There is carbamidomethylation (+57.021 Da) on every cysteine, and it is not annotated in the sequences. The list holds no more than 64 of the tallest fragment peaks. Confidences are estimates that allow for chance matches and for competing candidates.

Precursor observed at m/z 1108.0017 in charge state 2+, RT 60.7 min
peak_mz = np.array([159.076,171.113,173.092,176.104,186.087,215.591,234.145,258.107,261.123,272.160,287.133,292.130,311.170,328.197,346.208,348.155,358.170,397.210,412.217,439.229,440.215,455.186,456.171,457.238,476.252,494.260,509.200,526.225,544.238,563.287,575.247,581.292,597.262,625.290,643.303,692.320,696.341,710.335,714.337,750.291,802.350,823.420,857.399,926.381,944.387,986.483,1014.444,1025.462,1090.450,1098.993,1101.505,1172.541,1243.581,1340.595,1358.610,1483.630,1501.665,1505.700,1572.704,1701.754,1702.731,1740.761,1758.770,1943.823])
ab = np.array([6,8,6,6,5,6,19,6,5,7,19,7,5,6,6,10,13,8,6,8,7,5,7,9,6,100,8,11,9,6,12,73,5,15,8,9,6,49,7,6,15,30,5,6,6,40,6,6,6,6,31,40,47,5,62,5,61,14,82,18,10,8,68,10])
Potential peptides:
  VATGQGEAE[Methyl]DAADYIESPYSK 90%
Modifications: methylation on E9 | Monoisotopic mass: 2213.9964 Da | Precursor error: -3.4 ppm | Bonds covered: 17 of 20 | Species: Segatella baroniae | Order taken from the database: V1-A2, G4-Q5, S20-K21
Assigned peaks: 159.08 [internal TG] | 171.11 [b_2] | 173.09 [internal AT] | 186.09 [internal GQ] | 234.15 [y_2] | 258.11 [internal GEA] | 261.12 [internal PY] | 272.16 [b_3] | 287.13 [internal TGQ] | 311.17 [b_4-H2O] | 348.16 [internal SPY] | 358.17 [internal ATGQ] | 397.21 [y_3] | 439.23 [b_5-H2O] | 440.22 [b_5-NH3] | 457.24 [b_5] | 476.25 [y_4-H2O] | 494.26 [y_4] | 563.29 [y_5-H2O] | 581.29 [y_5] | 625.29 [b_7-H2O] | 643.30 [b_7] | 692.32 [y_6-H2O] | 710.34 [y_6] | 714.34 [b_8] | 823.42 [y_7] | 857.40 [b_9] | 986.48 [y_8] | 1014.44 [y_19-NH3²⁺] | 1025.46 [b_11-H2O] | 1098.99 [precursor-H2O²⁺] | 1101.51 [y_9] | 1172.54 [y_10] | 1243.58 [y_11] | 1340.60 [y_12-H2O] | 1358.61 [y_12] | 1501.67 [y_13] | 1572.70 [y_14] | 1701.75 [y_15] | 1740.76 [y_16-H2O] | 1758.77 [y_16]

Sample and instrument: organism=Segatella baroniae B14. Sample conditions: strain: B14; material: cells; medium: M2-B. Digestion enzyme: trypsin. Fragmentation: HCD; instrument: Q Exactive HF.